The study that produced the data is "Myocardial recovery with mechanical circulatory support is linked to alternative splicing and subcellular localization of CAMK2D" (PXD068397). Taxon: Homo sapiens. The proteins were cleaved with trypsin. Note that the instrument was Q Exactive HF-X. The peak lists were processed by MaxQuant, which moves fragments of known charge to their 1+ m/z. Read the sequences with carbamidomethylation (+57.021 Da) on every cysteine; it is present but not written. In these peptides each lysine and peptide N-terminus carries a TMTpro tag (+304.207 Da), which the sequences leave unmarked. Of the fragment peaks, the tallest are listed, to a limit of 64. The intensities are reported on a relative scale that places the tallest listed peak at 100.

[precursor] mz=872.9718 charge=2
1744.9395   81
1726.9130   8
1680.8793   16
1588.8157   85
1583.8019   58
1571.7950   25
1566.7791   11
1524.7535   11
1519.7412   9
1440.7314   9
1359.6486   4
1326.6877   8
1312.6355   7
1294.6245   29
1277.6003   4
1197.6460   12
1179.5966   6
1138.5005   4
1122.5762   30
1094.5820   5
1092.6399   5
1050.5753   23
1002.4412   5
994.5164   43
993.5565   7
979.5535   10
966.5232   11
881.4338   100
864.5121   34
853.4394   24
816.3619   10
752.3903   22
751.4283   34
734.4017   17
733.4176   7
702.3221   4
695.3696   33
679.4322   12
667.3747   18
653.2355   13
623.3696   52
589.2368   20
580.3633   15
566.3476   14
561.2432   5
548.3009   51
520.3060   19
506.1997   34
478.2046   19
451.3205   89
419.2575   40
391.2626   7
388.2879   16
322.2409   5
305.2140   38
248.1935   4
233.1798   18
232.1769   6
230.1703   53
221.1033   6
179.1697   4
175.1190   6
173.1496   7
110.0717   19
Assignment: NEFGEIQGDK
Estimated probability: 0.99
Modified residues: only the fixed ones
Cleavages seen: 9 of 9
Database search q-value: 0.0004
Residues the ladder does not order: none
Fragment matches:
881.43 → b5
451.32 → y1
1744.94 → prec
623.37 → y3
548.30 → b2
994.52 → b6
419.26 → b1
305.21 → whole tag
864.51 → y5
751.43 → y4
695.37 → b3
1122.58 → b7
1294.62 → b9
853.44 → a5
1050.58 → y7
752.39 → b4
520.31 → a2
667.37 → a3
734.40 → y4-NH3
566.35 → y2
1197.65 → y8
966.52 → a6
1326.69 → y9
733.42 → y4-H2O
391.26 → a1
993.56 → y6
1179.60 → b8
1094.58 → a7
1277.60 → b9-NH3